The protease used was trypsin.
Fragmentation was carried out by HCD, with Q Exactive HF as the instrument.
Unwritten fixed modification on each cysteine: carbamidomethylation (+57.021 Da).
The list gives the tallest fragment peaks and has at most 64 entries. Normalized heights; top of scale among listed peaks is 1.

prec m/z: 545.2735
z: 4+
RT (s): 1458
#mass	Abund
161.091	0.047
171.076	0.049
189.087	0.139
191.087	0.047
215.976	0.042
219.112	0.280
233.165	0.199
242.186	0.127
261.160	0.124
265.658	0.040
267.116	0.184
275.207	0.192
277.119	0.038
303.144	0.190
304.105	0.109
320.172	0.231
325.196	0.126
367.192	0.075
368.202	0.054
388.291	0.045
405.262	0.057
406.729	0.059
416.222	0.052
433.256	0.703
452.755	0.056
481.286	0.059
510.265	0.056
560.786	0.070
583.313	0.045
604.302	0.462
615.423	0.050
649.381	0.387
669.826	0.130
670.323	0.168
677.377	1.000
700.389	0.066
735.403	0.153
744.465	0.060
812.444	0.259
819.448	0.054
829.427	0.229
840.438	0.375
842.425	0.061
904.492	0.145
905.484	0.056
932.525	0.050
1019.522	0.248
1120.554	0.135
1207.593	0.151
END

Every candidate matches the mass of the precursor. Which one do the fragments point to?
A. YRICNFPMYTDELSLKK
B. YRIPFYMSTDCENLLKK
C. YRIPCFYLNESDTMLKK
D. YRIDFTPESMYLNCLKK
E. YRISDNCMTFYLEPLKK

Chosen: B (YRIPFYMSTDCENLLKK).

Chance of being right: 99%
Fragment matches: {"ST-CO internal": 161.091, "ST-H2O internal": 171.076, "ST internal": 189.087, "LK internal": 242.186, "b4++": 265.658, "y2": 275.207, "b2-NH3": 303.144, "b2": 320.172, "y3": 388.291, "a3": 405.262, "b3-NH3": 416.222, "b3": 433.256, "y7++": 452.755, "y8++": 510.265, "y9++": 560.786, "y10++": 604.302, "y5": 615.423, "a5": 649.381, "y11++": 669.826, "y11++ iso1": 670.323, "b5": 677.377, "y6": 744.465, "a6": 812.444, "b6": 840.438, "y7": 904.492, "y8": 1019.522, "y9": 1120.554, "y10": 1207.593}